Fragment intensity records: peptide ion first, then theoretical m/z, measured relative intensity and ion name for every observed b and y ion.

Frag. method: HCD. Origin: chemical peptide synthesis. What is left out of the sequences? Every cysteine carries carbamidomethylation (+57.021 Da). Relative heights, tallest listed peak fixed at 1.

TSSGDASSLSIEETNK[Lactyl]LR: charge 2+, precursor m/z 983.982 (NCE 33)
175.1190	0.17 y1
189.0870	0.06 b2
288.2030	0.07 y2
448.1674	0.08 b5
488.3191	0.06 y3
519.2045	0.05 b6
602.3621	0.09 y4
606.2366	0.02 b7
693.2686	0.02 b8
703.4097	0.17 y5
806.3527	0.02 b9
832.4523	0.24 y6
961.4949	0.56 y7
1074.5790	0.31 y8
1161.6110	1.00 y9
1274.6951	0.30 y10
1361.7271	0.39 y11
1448.7592	0.36 y12
1519.7963	0.15 y13
1634.8231	0.04 y14
1691.8446	0.03 y15

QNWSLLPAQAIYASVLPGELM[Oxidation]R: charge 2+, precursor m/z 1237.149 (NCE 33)
175.1190	0.11 y1
243.1088	0.33 b2
429.1881	0.23 b3
435.2384	0.07 y3
516.2201	0.11 b4
621.3025	0.04 y5
629.3042	0.15 b5
718.3552	0.61 y6
742.3882	0.15 b6
831.4393	0.28 y7
930.5077	0.07 y8
1017.5397	0.13 y9
1088.5769	0.15 y10
1109.5739	0.04 b10
1251.6401	0.31 y11
1364.7242	0.16 y12
1435.7614	0.12 y13
1563.8199	0.07 y14
1731.9098	1.00 y16
1844.9939	0.11 y17

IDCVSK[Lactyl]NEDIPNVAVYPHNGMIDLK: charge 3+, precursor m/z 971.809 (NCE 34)
147.1128	0.13 y1
229.1183	0.16 b2
260.1969	0.27 y2
375.2238	0.08 y3
464.2395	0.08 y8 2+
488.3079	0.02 y4
512.7659	0.12 y9 2+
594.2975	0.03 y10 2+
676.3698	0.08 y6
790.4128	0.16 y7
834.4323	0.17 y15 2+
927.4717	0.23 y8
1024.5244	1.00 y9
1187.5878	0.45 y10
1286.6561	0.24 y11
1357.6932	0.35 y12
1456.7617	0.05 y13
1570.8046	0.03 y14
1667.8574	0.37 y15

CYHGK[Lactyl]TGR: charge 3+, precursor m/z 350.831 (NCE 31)
116.5738	0.01 y2 2+
167.0977	0.14 y3 2+
175.1190	0.25 y1
232.1404	0.57 y2
259.5945	0.08 b4 2+
267.1557	0.03 y4 2+
295.6665	0.03 y5 2+
333.1881	1.00 y3
359.6525	0.01 b5 2+
364.1959	0.56 y6 2+
445.7276	0.36 y7 2+
518.1816	0.08 b4
533.3042	0.10 y4
590.3256	0.56 y5
727.3846	0.03 y6

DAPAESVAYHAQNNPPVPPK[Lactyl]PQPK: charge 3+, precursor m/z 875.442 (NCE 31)
147.1128	0.10 y1
187.0713	0.11 b2
235.1421	0.01 y4 2+
244.1656	0.27 y2
284.1241	0.09 b3
355.1612	0.07 b4
432.2529	0.36 y7 2+
469.2769	0.16 y4
484.2038	0.06 b5
521.2354	0.01 b10 2+
530.3135	0.04 y9 2+
571.2358	0.02 b6
578.8398	0.39 y10 2+
669.3930	0.03 y5
677.8047	0.01 b13 2+
734.8262	0.01 b14 2+
741.3414	0.04 b8
766.4457	0.02 y6
860.9601	0.02 y15 2+
863.4985	1.00 y7
881.4132	0.06 b17 2+
942.4918	0.04 y16 2+
962.5670	0.02 y8
978.0103	0.08 y17 2+
1041.4636	0.01 b10
1059.6198	0.25 y9
1071.0605	0.04 y19 2+
1112.5007	0.01 b11
1135.5818	0.06 y20 2+
1156.6725	0.36 y10
1171.1003	0.04 y21 2+
1240.5593	0.03 b12
1270.7155	0.03 y11
1354.6022	0.01 b13
1384.7583	0.03 y12
1468.6451	0.09 b14
1761.8191	0.01 b17

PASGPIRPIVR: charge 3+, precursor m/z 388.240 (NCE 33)
169.0972	0.10 b2
175.1190	0.53 y1
242.6657	0.01 y4 2+
256.1292	0.01 b3
274.1874	0.03 y2
313.1506	0.03 b4
320.7163	0.01 y5 2+
340.1979	0.01 b7 2+
377.2583	0.01 y6 2+
387.2714	0.01 y3
410.2034	0.01 b5
425.7847	0.06 y7 2+
454.2954	0.10 y8 2+
484.3242	0.40 y4
497.8115	0.59 y9 2+
533.3300	1.00 y10 2+

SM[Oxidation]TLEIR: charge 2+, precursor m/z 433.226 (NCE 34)
175.1190	1.00 y1
235.0747	0.07 b2
288.2030	0.27 y2
417.2456	0.12 y3
530.3297	0.10 y4
631.3774	0.25 y5

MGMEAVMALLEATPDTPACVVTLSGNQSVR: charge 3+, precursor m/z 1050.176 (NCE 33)
175.1190	0.20 y1
189.0692	0.04 b2
274.1874	0.05 y2
320.1097	0.04 b3
361.2194	0.08 y3
449.1523	0.06 b4
489.2780	0.04 y4
520.1894	0.12 b5
603.3209	0.08 y5
619.2578	0.16 b6
660.3405	0.58 y12 2+
660.3423	0.58 y6
744.3854	0.08 y14 2+
747.3744	0.95 y7
750.2983	0.07 b7
794.9092	0.02 y15 2+
821.3354	0.20 b8
860.4584	0.44 y8
900.9491	0.08 y17 2+
934.4195	0.22 b9
951.4729	0.03 y18 2+
961.5061	1.00 y9
1047.5035	0.12 b10
1060.5746	0.84 y10
1159.6429	0.25 y11
1176.5461	0.07 b11
1247.5833	0.05 b12
1319.6736	0.23 y12
1348.6310	0.06 b13
1390.7107	0.10 y13
1487.7634	0.43 y14
1588.8112	0.05 y15
1703.8381	0.03 y16
1800.8909	0.11 y17
1901.9386	0.02 y18

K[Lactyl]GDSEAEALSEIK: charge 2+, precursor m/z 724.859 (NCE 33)
147.1128	0.38 y1
258.1448	0.60 b2
260.1969	0.61 y2
373.1718	0.98 b3
389.2395	0.14 y3
460.2038	0.21 b4
476.2715	0.73 y4
589.2464	0.10 b5
589.3555	0.37 y5
660.2835	0.07 b6
660.3926	0.56 y6
789.3261	0.13 b7
789.4352	0.41 y7
860.3632	0.19 b8
860.4724	0.88 y8
973.4473	0.04 b9
989.5150	0.43 y9
1076.5470	0.62 y10
1191.5740	0.60 y11
1248.5955	1.00 y12

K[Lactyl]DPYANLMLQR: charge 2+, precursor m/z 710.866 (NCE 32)
175.1190	1.00 y1
303.1775	0.05 y2
316.1503	0.33 b2
324.1554	0.06 b5 2+
381.1768	0.02 b6 2+
413.2031	0.13 b3
416.2616	0.16 y3
547.3021	0.17 y4
553.2948	0.54 y9 2+
660.3862	0.12 y5
761.3464	0.02 b6
774.4291	0.27 y6
845.4662	0.43 y7
874.4305	0.01 b7
1005.4710	0.04 b8
1008.5295	0.18 y8
1105.5823	0.95 y9
1246.6136	0.04 b10

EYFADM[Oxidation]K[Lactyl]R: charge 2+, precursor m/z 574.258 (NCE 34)
175.1190	0.60 y1
293.1132	0.31 b2
375.2350	0.11 y2
428.2051	0.07 y6 2+
440.1816	0.05 b3
522.2704	0.37 y3
637.2974	0.79 y4
708.3345	1.00 y5
855.4029	0.59 y6

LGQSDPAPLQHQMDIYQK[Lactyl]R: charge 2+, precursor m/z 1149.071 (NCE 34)
171.1128	0.06 b2
175.1190	0.44 y1
299.1714	0.15 b3
375.2350	0.18 y2
386.2034	0.04 b4
501.2303	0.14 b5
503.2936	0.21 y3
598.2831	0.02 b6
645.8166	0.19 y9 2+
666.3569	0.36 y4
669.3203	0.26 b7
709.8459	0.03 y10 2+
766.3730	0.06 b8
766.3879	0.06 y11 2+
779.4410	0.85 y5
814.9143	0.66 y12 2+
850.4329	0.05 y13 2+
879.4570	0.06 b9
894.4680	0.28 y6
898.9592	0.45 y14 2+
956.4727	0.03 y15 2+
1007.5156	0.03 b10
1025.5084	0.51 y7
1092.5288	0.03 y18 2+
1144.5746	0.07 b11
1153.5670	0.64 y8
1272.6332	0.05 b12
1290.6260	1.00 y9
1403.6736	0.06 b13
1418.6844	0.49 y10
1518.7006	0.05 b14
1531.7686	0.10 y11
1628.8213	0.76 y12
1699.8584	0.11 y13
1796.9113	0.28 y14

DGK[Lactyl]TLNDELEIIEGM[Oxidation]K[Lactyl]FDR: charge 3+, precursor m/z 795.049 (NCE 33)
173.0557	0.06 b2
175.1190	1.00 y1
187.0895	0.05 b3 2+
219.1108	0.05 y3 2+
290.1459	0.20 y2
319.1689	0.06 y4 2+
373.1718	0.60 b3
437.2143	0.34 y3
473.2116	0.09 b8 2+
474.2195	0.15 b4
587.3035	0.07 b5
637.3304	0.23 y4
663.3239	0.06 y10 2+
784.3658	0.10 y5
816.3734	0.15 b7
841.3873	0.95 y6
945.4160	0.26 b8
970.4299	0.92 y7
1058.5000	0.14 b9
1083.5139	0.65 y8
1187.5426	0.28 b10
1196.5980	0.23 y9
1300.6267	0.08 b11
1325.6406	0.12 y10

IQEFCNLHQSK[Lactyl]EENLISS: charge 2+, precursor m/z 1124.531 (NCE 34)
193.0819	0.11 y2
242.1499	1.00 b2
371.1925	0.58 b3
518.2609	0.09 b4
1067.9891	0.14 y17 2+